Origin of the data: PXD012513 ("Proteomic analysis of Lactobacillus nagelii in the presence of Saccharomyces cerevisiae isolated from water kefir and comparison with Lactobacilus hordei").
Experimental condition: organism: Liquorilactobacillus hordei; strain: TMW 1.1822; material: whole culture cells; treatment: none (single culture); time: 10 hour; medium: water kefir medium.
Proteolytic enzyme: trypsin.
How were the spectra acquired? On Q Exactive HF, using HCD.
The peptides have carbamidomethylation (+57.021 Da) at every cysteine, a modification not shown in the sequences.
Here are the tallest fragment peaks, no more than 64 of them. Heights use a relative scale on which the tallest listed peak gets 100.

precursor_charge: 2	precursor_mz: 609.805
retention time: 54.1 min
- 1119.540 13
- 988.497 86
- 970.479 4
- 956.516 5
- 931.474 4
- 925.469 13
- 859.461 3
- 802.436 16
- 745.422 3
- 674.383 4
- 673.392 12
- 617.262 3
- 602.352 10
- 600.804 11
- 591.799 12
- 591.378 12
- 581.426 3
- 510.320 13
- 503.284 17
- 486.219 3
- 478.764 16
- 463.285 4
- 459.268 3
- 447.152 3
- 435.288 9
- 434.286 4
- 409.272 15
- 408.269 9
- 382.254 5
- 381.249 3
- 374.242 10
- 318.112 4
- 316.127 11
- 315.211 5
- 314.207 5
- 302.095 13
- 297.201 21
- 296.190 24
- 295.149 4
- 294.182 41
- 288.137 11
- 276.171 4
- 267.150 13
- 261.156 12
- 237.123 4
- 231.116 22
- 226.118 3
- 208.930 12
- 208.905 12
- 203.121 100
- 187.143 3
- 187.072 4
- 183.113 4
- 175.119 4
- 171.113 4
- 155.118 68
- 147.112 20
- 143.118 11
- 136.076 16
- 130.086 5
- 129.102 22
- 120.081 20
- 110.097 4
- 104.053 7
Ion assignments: 147.112 is y1, 261.156 is y2, 374.242 is y3, 503.284 is y4, 602.352 is y5, 673.392 is y6, 802.436 is y7, 931.474 is y8, 988.497 is y9, 1119.540 is y10, 231.116 is b2, 288.137 is b3, 617.262 is b6, 129.102 is y1-H2O, 130.086 is y1-NH3, 970.479 is y9-H2O, 203.121 is a2, 600.804 is precursor-H2O^2, 143.118 is AV-CO internal, 171.113 is AV internal, 187.072 is GE internal, 318.112 is MGE internal, 447.152 is MGEE internal, 104.053 is immonium M
Best candidate: VMGEEAVELNK
Probability correct: 99%
Not ruled out: none
Modified residues: none
Elemental formula: C51H87N13O19S
Explained intensity: 49%
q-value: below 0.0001
Protein match: Signal recognition particle protein (ffh, A0A3Q8CKH7)
Position in protein: 86-96
Species: Liquorilactobacillus hordei
Observed mass: 1217.595 Da